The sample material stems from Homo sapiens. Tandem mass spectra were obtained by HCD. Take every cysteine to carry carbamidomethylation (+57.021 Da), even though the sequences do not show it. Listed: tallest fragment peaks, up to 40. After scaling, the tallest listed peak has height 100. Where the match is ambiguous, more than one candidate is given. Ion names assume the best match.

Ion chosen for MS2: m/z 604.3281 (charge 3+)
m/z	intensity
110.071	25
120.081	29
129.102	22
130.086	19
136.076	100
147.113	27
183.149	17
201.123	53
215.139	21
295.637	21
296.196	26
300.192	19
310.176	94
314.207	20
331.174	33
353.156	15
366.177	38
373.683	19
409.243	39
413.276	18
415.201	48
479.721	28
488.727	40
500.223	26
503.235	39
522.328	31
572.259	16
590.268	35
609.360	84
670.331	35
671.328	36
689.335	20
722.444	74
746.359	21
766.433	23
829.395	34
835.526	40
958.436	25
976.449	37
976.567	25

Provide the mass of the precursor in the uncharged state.
It comes to 1809.962 Da, via (m/z − 1.00728) × 3.

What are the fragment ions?
| m/z | ion |
|---|---|
| 110.071 | immonium H |
| 129.102 | y1-H2O |
| 130.086 | y1-NH3 |
| 136.076 | immonium Y |
| 147.113 | y1 |
| 201.123 | a2 |
| 295.637 | b5^2+ |
| 296.196 | int. LLS-H2O |
| 300.192 | int. SLV |
| 310.176 | y2 |
| 314.207 | int. LLS |
| 366.177 | b3 |
| 373.683 | b7^2+ |
| 409.243 | y3 |
| 413.276 | int. LSLV |
| 415.201 | b8-H2O^2+ |
| 479.721 | b9-H2O^2+ |
| 488.727 | b9^2+ |
| 503.235 | b4 |
| 522.328 | y4 |
| 572.259 | b5-H2O |
| 590.268 | b5 |
| 609.360 | y5 |
| 671.328 | b6-H2O |
| 689.335 | b6 |
| 722.444 | y6 |
| 746.359 | b7 |
| 829.395 | b8-H2O |
| 835.526 | y7 |
| 958.436 | b9-H2O |
| 976.449 | b9 |

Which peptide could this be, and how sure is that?
DLHHSVGTELLSLVYK
Chance of being right: 99%
Close rivals: none close